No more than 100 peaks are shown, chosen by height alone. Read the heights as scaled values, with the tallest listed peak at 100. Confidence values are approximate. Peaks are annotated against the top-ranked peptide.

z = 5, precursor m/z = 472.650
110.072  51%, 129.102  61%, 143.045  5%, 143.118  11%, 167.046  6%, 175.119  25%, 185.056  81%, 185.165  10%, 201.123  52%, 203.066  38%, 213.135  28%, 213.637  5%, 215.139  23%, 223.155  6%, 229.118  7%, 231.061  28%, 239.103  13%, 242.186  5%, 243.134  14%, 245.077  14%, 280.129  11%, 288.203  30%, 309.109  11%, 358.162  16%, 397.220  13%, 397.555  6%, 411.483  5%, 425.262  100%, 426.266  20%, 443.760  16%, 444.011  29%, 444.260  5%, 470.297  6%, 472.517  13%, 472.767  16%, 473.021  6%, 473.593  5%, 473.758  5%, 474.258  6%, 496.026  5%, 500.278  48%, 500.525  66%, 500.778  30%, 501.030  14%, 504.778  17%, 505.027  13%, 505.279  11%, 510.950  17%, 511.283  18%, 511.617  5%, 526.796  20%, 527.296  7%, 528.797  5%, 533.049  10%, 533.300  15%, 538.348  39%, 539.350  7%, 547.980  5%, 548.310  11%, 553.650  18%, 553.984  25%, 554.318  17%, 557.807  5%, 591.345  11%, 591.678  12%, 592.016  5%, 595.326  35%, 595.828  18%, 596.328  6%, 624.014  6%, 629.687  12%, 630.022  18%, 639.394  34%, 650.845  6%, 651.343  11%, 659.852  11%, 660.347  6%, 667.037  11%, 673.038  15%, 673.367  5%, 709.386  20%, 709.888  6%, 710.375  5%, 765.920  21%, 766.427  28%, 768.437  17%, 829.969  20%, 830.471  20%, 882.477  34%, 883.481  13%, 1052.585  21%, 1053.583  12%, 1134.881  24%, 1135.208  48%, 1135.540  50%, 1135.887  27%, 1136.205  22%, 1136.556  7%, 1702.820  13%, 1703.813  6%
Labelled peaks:
m/z 175.119: y(1) +R
m/z 288.203: y(2) +I
m/z 425.262: y(3) +H
m/z 213.135: y(3)²⁺
m/z 538.348: y(4) +I
m/z 639.394: y(5) +T
m/z 768.437: y(6) +E
m/z 882.477: y(7) +N
m/z 1052.585: y(9) +GL
m/z 526.796: y(9)²⁺
m/z 595.326: y(10)²⁺ +H
m/z 397.220: y(10)³⁺
m/z 659.852: y(11)²⁺ +E
m/z 709.386: y(12)²⁺ +V
m/z 765.920: y(13)²⁺ +L
m/z 510.950: y(13)³⁺
m/z 829.969: y(14)²⁺ +K
m/z 553.650: y(14)³⁺
m/z 591.345: y(15)³⁺ +I
m/z 629.687: y(16)³⁺ +D
m/z 231.061: b(2) +DD
m/z 650.845: y(11)-H2O²⁺
m/z 1702.820: b(15)-H2O
m/z 203.066: a(2)
m/z 201.123: int(DL-CO)
m/z 215.139: int(TI)
m/z 229.118: int(DL)
m/z 242.186: int(IK)
m/z 243.134: int(LE)
m/z 245.077: int(ED)
m/z 358.162: int(DLE)
m/z 470.297: int(DIKL)
m/z 110.072: immonium H
m/z 213.637: y(3)²⁺ isotope
m/z 397.555: y(10)³⁺ isotope
m/z 426.266: y(3) isotope
m/z 511.283: y(13)³⁺ isotope
m/z 511.617: y(13)³⁺ 2nd isotope
m/z 527.296: y(9)²⁺ isotope
m/z 539.350: y(4) isotope
m/z 553.984: y(14)³⁺ isotope
m/z 554.318: y(14)³⁺ 2nd isotope
m/z 591.678: y(15)³⁺ isotope
m/z 592.016: y(15)³⁺ 2nd isotope
m/z 595.828: y(10)²⁺ isotope
m/z 596.328: y(10)²⁺ 2nd isotope
m/z 630.022: y(16)³⁺ isotope
m/z 709.888: y(12)²⁺ isotope
m/z 766.427: y(13)²⁺ isotope
m/z 830.471: y(14)²⁺ isotope
m/z 883.481: y(7) isotope
m/z 1053.583: y(9) isotope
m/z 1703.813: b(15)-H2O isotope
Rank 1: DDLEDIKLVEHGLNETIHIR
Chance of being right: 0.99
Molecular formula: C102H167N29O35 | Theoretical neutral mass: 2358.2179 Da | Observed mass: 2358.214 Da

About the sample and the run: The specimen is from Homo sapiens. The digesting enzyme was trypsin. Fragmentation was carried out by HCD.